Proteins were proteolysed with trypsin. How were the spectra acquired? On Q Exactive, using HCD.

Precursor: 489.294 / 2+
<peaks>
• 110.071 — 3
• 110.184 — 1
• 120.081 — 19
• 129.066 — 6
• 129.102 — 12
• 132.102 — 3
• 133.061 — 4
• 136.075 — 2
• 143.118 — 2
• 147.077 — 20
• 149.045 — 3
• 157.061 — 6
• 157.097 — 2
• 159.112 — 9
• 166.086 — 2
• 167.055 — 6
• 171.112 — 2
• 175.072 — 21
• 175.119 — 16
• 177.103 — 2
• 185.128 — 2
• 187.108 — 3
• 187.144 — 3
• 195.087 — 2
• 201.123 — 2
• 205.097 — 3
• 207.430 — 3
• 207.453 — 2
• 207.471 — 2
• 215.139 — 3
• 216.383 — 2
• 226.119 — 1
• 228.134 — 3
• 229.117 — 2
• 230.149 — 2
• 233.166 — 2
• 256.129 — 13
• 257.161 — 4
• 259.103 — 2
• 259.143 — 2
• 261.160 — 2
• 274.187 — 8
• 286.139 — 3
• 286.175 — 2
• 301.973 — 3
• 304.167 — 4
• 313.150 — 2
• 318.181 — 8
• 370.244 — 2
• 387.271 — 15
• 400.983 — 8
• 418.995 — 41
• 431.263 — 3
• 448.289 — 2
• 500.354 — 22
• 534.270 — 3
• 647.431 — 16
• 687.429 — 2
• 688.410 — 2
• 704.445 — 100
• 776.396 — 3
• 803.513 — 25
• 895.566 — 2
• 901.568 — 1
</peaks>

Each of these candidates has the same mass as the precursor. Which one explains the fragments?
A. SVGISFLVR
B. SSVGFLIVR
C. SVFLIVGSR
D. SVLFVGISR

B - SSVGFLIVR. How many b and y ions does each candidate match? 4 for A, 7 for B, 2 for C and 2 for D.

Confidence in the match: almost certain
Explained peaks:
  120.08 Imm-F
  129.10 int VG-CO
  147.08 a2+
  157.06 b2-H2O+
  157.10 int VG
  159.11 int SV-CO
  175.07 b2+
  175.12 y1+
  177.10 int GF-CO
  187.11 int SV
  205.10 int GF
  233.17 int FL-CO
  256.13 b3-H2O+
  257.16 y2-NH3+
  261.16 int FL
  274.19 y2+
  304.17 int VGF
  313.15 b4-H2O+
  318.18 int GFL
  370.24 y3-NH3+
  387.27 y3+
  431.26 int GFLI
  500.35 y4+
  704.45 y6+
  803.51 y7+